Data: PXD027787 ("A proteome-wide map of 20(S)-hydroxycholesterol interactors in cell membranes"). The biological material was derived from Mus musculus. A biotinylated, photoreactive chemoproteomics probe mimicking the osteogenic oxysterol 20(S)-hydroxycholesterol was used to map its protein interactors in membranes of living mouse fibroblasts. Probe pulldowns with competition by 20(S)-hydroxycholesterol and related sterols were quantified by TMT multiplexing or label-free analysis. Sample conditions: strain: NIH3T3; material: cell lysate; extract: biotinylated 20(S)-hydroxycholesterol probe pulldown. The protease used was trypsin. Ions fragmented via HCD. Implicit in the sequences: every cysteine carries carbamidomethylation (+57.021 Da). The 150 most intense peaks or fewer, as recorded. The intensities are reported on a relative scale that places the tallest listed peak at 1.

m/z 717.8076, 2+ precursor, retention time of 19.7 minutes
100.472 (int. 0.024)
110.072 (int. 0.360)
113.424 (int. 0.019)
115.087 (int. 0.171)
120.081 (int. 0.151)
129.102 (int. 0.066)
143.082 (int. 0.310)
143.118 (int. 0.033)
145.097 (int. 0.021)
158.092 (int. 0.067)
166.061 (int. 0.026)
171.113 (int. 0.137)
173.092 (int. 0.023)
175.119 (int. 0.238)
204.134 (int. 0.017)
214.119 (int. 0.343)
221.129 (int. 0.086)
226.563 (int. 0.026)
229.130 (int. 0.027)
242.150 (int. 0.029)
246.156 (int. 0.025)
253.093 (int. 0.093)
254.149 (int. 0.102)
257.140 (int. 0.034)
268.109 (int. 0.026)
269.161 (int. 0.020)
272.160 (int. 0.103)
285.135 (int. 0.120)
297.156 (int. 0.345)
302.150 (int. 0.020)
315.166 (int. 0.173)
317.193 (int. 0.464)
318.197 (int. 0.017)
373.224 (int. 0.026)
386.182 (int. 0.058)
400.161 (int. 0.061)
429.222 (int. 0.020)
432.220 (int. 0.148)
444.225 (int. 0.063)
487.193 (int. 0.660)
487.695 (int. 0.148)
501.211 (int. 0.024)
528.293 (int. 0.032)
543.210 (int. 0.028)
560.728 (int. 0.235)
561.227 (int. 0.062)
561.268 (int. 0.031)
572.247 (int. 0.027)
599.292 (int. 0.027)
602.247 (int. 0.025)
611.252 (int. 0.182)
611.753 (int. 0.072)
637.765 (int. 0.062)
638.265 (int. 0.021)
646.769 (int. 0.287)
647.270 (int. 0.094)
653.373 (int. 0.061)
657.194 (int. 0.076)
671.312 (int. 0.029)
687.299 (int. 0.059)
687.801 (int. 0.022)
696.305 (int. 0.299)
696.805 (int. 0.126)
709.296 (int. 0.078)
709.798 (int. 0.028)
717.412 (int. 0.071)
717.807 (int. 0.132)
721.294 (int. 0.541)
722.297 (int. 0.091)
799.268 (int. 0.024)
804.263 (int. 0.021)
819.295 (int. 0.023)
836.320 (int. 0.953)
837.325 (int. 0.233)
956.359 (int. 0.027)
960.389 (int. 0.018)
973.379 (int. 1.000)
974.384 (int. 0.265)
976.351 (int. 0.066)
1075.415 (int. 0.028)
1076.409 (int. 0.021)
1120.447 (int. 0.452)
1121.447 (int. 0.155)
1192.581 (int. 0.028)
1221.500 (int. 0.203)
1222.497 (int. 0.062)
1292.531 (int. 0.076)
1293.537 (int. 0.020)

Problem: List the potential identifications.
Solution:
  (carb)-VATFHDCEDAAR (prob. 0.90)

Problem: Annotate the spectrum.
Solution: 110.072 H immonium, 115.087 a1, 120.081 F immonium, 143.082 b1, 145.097 AT-CO internal, 158.092 y1-NH3, 173.092 AT internal, 175.119 y1, 214.119 b2, 229.130 y2-NH3, 246.156 y2, 253.093 HD internal, 257.140 FH-CO internal, 285.135 FH internal, 297.156 b3-H2O, 315.166 b3, 317.193 y3, 318.197 y3 iso1, 386.182 TFH internal, 400.161 FHD internal, 432.220 y4, 444.225 b4-H2O, 487.193 y8^2, 487.695 y8^2 iso1, 501.211 TFHD internal, 560.728 y9^2, 561.227 y9^2 iso1, 561.268 y5, 599.292 b5, 602.247 y10-H2O^2, 611.252 y10^2, 611.753 y10^2 iso1, 637.765 y11-H2O^2, 638.265 y11-H2O^2 iso1, 646.769 y11^2, 647.270 y11^2 iso1, 696.305 b6-H2O, 709.296 precursor-NH3^2, 709.798 precursor-NH3^2 iso1, 717.807 precursor^2, 721.294 y6, 722.297 y6 iso1, 819.295 y7-NH3, 836.320 y7, 837.325 y7 iso1, 956.359 y8-NH3, 973.379 y8, 974.384 y8 iso1, 1120.447 y9, 1121.447 y9 iso1, 1221.500 y10, 1222.497 y10 iso1, 1292.531 y11, 1293.537 y11 iso1

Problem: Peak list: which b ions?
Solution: b1, b2, b3 and b5.